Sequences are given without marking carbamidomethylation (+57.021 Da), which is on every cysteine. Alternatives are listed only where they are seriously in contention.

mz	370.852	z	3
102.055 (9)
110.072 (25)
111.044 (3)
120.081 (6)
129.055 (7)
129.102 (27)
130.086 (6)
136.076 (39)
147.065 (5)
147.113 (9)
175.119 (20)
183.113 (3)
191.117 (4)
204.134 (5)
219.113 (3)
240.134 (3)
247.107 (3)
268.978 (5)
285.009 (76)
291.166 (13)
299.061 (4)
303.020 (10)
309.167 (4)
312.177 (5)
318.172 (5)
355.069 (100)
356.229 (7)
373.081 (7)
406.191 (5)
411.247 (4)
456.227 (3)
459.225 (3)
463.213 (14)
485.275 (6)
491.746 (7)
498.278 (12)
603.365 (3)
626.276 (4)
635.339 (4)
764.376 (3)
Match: KQVEYGDSGK (almost certain, 99%)
PTMs: none
Formula: C47H75N13O18
Calculated monoisotopic mass: 1109.5353 Da
Intensity explained: 30%
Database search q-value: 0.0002
Protein: Chloride channel accessory 4B (Clca4b, Q3UW98)
Taxon: Mus musculus
Precursor neutral mass: 1109.534 Da
Peak annotations: 102.055 imm(E) | 129.102 y(1)-H2O | 130.086 y(1)-NH3 | 136.076 imm(Y) | 147.113 y(1) | 204.134 y(2) | 240.134 b(2)-NH3 | 291.166 y(3) | 356.229 b(3) | 406.191 y(4) | 463.213 y(5) | 485.275 b(4) | 626.276 y(6)
Apparently also in the isolation window: KAFEHSVHR, charge 3, m/z 370.86; its peaks: 175.119 y(1) | 312.177 y(2) | 411.247 y(3) | 498.278 y(4) | 635.339 y(5) | 764.376 y(6)

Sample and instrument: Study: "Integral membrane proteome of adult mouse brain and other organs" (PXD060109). Organism of origin: Mus musculus. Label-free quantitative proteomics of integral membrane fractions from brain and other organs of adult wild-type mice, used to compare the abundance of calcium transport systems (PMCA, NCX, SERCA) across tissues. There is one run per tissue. The sample: genotype: wild type; material: intestine; extract: integral membrane fraction (carbonate-extracted); time: adult. The digesting enzyme was trypsin.